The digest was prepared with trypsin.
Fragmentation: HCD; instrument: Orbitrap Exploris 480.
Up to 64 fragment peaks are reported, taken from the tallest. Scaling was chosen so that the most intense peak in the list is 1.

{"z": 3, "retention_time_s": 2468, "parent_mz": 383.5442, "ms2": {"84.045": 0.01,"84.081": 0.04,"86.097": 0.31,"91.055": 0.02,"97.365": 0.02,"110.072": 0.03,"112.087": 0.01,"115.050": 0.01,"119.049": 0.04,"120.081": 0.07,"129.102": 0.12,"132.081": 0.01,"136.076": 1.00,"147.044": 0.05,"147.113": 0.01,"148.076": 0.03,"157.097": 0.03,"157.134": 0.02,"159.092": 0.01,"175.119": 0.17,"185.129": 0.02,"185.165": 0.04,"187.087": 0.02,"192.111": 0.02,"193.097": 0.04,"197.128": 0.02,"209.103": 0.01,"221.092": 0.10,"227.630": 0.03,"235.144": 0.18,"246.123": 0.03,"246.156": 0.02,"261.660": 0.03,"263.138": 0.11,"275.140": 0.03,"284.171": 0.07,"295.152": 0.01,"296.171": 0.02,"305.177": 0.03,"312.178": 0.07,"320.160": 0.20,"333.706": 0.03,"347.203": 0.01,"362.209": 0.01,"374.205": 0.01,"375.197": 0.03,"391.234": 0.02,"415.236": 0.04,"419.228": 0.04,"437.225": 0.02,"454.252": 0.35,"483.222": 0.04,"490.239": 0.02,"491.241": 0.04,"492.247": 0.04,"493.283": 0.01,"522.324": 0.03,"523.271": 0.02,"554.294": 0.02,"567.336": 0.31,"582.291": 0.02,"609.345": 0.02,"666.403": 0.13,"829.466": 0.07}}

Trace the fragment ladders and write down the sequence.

The precursor's neutral mass is 1147.611 Da, given m/z 383.5442 and charge 3+.

Reading the y ions from the C-terminus, with water plus a proton (19.018) as the start:
y1 175.119: +156.101 = R
y2 312.178: +137.059 = H
y4 454.252: +142.074 = possibly A + A
y5 567.336: +113.084 = L/I
y6 666.403: +99.067 = V
y7 829.466: +163.063 = Y
The last y ion falls 319.15 short of MH+, which corresponds to tentatively R + Y, order unknown

The b series goes from the N-terminus, and its starting value is a proton (1.007):
b2 221.092: +220.085 = tentatively G + Y, order unknown
b3 320.160: +99.068 = V
b4 483.222: +163.062 = Y
b5 582.291: +99.069 = V

What the steps support is <220.085>VYVL<142.074>HR; they leave the rest open. Read L as L or I.

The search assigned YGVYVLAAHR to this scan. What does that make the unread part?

- YG: calculated 220.085, observed 220.085
- AA: calculated 142.074, observed 142.074
Its calculated mass is 1147.614 Da, and the precursor gives 1147.611.

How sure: very high
Explained peaks:
mz,ion
86.097,immonium L/I
110.072,immonium H
112.087,immonium R-17
129.102,internal-GV-28
136.076,immonium Y
157.097,internal-GV
157.134,internal-LA-28
175.119,y1
185.129,internal-LA
192.111,y3^2
193.097,a2
209.103,internal-AH
221.092,b2
227.630,y4^2
235.144,internal-VY-28
263.138,internal-VY
284.171,y5^2
295.152,y2-17
312.178,y2
320.160,b3
333.706,y6^2
362.209,internal-VYV
415.236,y7^2
419.228,internal-GVYV
437.225,y4-17
454.252,y4
483.222,b4
493.283,y9^2
554.294,a5
567.336,y5
582.291,b5
666.403,y6
829.466,y7